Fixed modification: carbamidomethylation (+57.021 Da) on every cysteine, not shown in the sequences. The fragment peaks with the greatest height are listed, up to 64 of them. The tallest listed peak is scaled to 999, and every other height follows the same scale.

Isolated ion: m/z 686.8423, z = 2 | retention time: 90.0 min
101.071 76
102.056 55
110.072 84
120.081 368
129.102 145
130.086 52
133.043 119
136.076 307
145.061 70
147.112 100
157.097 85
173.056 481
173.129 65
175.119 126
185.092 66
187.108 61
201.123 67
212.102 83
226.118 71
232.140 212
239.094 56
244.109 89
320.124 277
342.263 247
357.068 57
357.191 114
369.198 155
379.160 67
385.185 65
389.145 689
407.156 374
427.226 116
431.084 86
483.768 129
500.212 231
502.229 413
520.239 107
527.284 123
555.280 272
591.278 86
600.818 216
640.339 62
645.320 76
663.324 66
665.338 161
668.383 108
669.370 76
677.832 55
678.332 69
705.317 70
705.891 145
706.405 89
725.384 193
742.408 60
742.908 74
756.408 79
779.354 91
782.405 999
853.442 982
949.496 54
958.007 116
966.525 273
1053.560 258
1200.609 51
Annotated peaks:
- 102.056: immonium E
- 110.072: immonium H
- 120.081: immonium F
- 145.061: a1
- 173.056: b1
- 173.129: internal SL-CO
- 175.119: y1
- 201.123: internal SL
- 232.140: y2
- 320.124: b2
- 357.191: internal GIW
- 369.198: y3
- 379.160: a3
- 389.145: b3-H2O
- 407.156: b3
- 427.226: y8^2
- 483.768: y9^2
- 502.229: b4-H2O
- 520.239: b4
- 527.284: y10^2
- 555.280: y4
- 591.278: b5
- 600.818: y11^2
- 677.832: prec-H2O^2
- 678.332: prec-NH3^2
- 705.317: b7
- 725.384: y6
- 782.405: y7
- 853.442: y8
- 949.496: y9-NH3
- 966.525: y9
- 1053.560: y10
Assignment: [Carbamyl]-EFSLAGGIWHGR - confident, 99%
Formula: C62H89N19O17 | Calculated mass: 1371.6684 Da | Mass error: +1.2 ppm | Share of listed intensity explained: 70% | Cleavages seen: 11 of 11 | Protein match: Ataxin-2-like protein (ATXN2L, Q8WWM7) | Protein positions: 1048-1059 | Protein's organism: Homo sapiens | Order taken from the database: none

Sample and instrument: The specimen is from Homo sapiens. Sample conditions: strain: U2OS; treatment: hydroxyurea; time: 24 h; extract: His10-SUMO-2 conjugate purification (denaturing). Digestion: trypsin. For these spectra the fragmentation method was HCD.